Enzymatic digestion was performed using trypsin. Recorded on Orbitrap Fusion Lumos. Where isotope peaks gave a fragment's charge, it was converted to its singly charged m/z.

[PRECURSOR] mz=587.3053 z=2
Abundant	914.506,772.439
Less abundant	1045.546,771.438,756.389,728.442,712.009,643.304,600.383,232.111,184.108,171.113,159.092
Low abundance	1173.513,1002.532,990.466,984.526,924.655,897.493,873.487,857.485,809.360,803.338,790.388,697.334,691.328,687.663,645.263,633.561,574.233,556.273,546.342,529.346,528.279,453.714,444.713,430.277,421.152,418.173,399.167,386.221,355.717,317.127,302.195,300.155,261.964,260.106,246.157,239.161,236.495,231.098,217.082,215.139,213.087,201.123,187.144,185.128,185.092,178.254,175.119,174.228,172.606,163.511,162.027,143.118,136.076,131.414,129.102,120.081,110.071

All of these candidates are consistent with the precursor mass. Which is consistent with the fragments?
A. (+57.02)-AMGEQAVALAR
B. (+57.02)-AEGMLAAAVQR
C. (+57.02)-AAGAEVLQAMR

A, namely (+57.02)-AMGEQAVALAR.

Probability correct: 0.85
Peak identities: 914.51 [y9]; 728.44 [y7]; 232.11 [a2]; 600.38 [y6]; 171.11 [int AV]; 1045.55 [y10]; 260.11 [b2]; 857.49 [y8]; 529.35 [y5]; 430.28 [y4]; 185.13 [int AL]; 175.12 [y1]; 143.12 [int AV-CO]; 317.13 [b3]; 645.26 [b6]; 574.23 [b5]; 246.16 [y2]